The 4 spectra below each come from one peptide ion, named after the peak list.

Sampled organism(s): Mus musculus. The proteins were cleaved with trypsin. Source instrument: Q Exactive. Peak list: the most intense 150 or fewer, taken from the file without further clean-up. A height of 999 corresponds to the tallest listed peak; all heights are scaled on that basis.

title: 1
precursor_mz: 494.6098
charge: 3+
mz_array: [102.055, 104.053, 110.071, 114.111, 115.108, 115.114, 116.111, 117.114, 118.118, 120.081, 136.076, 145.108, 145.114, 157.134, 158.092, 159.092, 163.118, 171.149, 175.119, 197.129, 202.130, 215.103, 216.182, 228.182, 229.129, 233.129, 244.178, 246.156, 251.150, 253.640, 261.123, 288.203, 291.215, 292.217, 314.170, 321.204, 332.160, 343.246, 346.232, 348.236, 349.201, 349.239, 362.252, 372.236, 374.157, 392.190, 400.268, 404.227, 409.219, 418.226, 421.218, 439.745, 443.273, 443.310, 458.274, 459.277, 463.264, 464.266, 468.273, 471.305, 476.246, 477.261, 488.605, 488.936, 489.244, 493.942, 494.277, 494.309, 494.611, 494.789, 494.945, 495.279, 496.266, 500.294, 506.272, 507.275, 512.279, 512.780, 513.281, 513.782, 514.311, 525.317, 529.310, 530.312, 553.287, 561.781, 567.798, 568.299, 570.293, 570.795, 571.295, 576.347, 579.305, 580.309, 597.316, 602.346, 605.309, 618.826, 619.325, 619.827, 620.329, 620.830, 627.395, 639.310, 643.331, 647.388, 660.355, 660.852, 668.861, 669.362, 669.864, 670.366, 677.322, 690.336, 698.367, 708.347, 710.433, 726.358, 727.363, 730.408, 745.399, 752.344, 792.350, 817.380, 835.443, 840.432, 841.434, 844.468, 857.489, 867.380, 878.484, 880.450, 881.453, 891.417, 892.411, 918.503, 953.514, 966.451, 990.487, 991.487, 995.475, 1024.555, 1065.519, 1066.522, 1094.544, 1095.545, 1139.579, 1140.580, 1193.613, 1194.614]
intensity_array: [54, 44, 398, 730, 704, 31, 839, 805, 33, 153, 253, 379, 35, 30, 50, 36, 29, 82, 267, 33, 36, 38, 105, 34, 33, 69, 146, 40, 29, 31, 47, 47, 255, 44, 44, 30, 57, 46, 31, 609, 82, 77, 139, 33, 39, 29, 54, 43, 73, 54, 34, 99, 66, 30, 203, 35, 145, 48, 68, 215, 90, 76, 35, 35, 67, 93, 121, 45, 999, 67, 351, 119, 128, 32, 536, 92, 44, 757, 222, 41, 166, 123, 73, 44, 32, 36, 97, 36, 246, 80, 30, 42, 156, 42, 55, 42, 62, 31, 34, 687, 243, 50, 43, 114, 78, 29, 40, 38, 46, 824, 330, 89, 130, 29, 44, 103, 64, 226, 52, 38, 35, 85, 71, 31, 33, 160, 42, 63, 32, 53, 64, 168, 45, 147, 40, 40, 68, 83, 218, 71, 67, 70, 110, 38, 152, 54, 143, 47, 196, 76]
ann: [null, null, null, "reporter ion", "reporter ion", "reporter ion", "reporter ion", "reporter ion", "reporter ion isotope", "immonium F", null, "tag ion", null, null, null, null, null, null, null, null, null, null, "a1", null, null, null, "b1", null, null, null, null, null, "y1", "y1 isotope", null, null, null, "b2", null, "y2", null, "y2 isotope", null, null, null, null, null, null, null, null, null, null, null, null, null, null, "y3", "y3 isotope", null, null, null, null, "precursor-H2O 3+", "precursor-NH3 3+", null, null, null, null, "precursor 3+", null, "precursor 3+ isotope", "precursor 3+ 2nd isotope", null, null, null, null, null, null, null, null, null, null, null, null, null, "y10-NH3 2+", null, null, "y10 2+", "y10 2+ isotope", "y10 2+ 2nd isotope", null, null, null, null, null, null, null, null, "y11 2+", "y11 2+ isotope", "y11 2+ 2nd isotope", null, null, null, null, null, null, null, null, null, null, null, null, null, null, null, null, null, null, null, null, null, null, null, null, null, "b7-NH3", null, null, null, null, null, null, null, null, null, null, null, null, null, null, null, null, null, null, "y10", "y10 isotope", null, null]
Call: [iTRAQ4plex]-VVSIFGNTGDGK[iTRAQ4plex]
Match probability: 85%
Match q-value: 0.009 | Order taken from the database: S3-G9

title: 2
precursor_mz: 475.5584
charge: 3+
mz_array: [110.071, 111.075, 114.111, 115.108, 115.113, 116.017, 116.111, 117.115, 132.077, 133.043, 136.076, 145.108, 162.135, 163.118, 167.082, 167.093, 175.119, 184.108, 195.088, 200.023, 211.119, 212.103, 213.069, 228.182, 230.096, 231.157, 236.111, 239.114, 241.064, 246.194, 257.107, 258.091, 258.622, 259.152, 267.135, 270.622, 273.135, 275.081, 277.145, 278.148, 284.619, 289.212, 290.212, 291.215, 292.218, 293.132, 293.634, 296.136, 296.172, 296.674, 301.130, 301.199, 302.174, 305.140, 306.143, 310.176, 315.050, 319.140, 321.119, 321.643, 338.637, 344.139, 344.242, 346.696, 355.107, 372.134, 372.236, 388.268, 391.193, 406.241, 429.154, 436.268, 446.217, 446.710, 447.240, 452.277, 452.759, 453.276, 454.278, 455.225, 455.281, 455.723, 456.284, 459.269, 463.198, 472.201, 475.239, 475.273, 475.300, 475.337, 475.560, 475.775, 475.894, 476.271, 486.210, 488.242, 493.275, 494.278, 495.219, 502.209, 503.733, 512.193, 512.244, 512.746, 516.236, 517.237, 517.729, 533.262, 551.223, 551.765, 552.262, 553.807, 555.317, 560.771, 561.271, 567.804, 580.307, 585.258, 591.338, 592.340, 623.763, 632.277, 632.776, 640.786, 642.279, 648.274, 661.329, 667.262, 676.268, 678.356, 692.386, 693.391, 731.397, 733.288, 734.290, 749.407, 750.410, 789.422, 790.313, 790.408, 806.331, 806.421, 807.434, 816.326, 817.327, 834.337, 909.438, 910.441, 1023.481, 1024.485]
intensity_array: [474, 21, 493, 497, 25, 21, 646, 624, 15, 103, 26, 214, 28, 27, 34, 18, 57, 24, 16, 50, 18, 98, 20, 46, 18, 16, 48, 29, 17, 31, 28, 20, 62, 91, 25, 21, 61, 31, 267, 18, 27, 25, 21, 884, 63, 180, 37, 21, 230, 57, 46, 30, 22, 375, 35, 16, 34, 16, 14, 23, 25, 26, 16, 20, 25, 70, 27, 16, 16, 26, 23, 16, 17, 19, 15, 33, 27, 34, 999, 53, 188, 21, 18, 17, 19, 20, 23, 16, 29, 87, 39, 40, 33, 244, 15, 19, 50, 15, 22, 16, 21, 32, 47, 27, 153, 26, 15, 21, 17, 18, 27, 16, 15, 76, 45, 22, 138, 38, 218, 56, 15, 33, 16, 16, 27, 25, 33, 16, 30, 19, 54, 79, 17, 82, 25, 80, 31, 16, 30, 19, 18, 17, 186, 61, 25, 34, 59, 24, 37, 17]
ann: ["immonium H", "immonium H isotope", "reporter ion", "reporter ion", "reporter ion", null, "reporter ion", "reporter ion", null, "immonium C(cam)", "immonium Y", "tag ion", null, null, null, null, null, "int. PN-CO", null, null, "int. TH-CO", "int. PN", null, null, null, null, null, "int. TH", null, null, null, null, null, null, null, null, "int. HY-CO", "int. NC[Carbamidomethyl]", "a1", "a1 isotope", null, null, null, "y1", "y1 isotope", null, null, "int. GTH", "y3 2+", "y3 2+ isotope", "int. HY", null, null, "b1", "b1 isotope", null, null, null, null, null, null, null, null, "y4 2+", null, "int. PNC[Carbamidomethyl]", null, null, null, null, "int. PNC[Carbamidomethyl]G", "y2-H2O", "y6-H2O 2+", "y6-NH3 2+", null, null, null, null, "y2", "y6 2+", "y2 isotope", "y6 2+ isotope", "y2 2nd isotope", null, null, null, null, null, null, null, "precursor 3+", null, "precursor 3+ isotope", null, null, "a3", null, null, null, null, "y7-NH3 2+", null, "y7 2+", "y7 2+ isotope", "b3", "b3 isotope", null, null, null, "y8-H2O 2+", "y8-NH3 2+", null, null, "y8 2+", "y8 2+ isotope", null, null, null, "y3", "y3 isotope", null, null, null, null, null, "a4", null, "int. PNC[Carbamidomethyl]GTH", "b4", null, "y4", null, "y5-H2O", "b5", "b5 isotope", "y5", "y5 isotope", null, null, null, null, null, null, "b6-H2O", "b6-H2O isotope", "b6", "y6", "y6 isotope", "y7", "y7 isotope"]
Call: [iTRAQ4plex]-C[Carbamidomethyl]PNC[Carbamidomethyl]GTHYK[iTRAQ4plex]
Match probability: 99%
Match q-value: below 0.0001 | Order taken from the database: none

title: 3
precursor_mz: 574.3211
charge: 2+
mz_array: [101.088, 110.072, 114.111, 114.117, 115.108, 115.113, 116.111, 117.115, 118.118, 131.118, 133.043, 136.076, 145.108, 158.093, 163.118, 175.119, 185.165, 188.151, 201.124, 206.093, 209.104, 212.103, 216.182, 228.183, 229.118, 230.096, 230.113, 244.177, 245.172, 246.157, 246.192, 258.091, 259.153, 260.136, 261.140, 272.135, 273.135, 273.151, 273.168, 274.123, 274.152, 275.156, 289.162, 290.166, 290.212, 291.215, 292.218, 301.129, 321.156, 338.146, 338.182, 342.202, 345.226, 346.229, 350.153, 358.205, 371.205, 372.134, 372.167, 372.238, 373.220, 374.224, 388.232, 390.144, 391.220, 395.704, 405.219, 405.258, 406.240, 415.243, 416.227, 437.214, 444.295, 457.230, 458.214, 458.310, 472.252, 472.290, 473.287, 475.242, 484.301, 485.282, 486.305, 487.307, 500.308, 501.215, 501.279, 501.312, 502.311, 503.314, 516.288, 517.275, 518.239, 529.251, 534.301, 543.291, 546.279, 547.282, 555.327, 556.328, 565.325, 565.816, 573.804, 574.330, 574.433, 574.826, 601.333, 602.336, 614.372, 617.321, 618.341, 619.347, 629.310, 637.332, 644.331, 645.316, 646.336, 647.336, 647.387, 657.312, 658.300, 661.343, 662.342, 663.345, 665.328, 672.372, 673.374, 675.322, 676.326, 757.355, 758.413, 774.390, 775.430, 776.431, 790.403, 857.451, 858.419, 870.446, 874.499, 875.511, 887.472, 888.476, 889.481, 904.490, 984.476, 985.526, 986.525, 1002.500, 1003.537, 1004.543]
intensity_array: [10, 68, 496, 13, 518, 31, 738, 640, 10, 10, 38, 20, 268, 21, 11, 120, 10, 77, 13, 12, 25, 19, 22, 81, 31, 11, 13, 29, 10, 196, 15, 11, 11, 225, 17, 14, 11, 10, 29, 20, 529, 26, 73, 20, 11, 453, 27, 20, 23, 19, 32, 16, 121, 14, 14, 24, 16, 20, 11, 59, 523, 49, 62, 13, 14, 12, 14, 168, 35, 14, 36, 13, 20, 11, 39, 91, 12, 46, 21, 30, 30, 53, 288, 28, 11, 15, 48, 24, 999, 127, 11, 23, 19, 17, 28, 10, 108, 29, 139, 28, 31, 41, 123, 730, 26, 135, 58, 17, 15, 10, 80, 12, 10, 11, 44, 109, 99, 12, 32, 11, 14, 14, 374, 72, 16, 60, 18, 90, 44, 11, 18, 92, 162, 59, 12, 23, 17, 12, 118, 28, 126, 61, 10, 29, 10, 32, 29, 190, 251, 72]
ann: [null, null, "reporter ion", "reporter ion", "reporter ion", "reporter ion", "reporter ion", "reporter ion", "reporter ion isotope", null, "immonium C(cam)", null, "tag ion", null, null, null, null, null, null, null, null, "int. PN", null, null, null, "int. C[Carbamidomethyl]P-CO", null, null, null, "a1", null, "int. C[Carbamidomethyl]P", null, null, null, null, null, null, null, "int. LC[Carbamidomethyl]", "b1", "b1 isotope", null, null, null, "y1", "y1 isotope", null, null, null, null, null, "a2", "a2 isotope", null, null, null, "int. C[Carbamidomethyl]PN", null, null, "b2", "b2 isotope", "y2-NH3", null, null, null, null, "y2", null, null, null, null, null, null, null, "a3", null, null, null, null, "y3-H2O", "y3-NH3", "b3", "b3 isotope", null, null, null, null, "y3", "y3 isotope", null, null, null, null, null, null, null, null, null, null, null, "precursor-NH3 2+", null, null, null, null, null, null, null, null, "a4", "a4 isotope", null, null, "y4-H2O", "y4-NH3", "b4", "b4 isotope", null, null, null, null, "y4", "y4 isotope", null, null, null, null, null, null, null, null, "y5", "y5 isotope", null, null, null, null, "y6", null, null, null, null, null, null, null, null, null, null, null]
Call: [iTRAQ4plex]-EVLC[Carbamidomethyl]PNK[iTRAQ4plex]
Match probability: 99%
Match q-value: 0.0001 | Order taken from the database: none

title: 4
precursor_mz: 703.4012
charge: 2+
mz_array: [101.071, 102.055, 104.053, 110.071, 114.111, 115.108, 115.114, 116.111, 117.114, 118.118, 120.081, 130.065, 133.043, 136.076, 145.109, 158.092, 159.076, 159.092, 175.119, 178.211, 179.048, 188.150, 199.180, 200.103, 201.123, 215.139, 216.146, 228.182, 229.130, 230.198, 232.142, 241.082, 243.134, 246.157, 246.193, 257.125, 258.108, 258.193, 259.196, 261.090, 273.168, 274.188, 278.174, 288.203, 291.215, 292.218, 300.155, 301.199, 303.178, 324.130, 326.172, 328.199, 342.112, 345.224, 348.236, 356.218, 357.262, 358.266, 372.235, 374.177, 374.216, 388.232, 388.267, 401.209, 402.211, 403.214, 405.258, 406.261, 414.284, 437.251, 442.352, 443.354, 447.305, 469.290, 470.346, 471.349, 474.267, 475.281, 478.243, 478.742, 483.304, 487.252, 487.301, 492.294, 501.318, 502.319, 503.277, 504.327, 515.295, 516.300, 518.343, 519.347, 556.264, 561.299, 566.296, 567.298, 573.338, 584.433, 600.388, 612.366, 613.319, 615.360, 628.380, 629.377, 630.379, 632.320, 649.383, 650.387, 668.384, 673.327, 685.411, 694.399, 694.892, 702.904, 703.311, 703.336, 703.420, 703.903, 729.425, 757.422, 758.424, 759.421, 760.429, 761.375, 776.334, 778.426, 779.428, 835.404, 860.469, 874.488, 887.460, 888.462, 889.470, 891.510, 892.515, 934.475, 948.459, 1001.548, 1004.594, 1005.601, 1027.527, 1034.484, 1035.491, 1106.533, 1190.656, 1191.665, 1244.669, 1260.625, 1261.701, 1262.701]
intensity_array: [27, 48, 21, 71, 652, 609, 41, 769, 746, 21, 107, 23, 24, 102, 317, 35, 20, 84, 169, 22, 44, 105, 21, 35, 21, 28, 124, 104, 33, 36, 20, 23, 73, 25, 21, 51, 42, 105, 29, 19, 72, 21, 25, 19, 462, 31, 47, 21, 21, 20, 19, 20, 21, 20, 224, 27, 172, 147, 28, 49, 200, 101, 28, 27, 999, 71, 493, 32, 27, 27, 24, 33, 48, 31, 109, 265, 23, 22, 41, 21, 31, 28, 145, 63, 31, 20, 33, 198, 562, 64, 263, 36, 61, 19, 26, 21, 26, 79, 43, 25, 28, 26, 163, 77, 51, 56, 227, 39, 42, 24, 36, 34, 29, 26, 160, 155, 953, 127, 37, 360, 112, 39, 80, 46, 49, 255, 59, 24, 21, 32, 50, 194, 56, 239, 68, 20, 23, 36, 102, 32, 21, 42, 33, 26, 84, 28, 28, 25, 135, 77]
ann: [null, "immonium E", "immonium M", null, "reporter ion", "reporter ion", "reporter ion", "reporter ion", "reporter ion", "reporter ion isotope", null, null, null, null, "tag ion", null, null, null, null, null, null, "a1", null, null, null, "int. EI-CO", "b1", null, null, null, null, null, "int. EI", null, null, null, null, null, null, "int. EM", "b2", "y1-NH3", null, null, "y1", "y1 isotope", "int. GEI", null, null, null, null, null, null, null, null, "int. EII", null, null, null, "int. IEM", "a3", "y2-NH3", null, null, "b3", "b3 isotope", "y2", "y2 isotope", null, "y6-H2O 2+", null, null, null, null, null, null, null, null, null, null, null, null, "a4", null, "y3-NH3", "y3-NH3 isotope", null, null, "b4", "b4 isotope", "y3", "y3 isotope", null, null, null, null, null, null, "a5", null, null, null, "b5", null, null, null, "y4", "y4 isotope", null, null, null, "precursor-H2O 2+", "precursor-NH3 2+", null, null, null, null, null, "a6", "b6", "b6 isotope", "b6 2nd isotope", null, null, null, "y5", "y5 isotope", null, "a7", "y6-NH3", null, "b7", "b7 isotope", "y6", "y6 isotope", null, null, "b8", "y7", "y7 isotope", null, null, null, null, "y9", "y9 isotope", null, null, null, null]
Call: [iTRAQ4plex]-AGEIIEMINK[iTRAQ4plex]
Match probability: 99%
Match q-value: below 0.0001 | Order taken from the database: none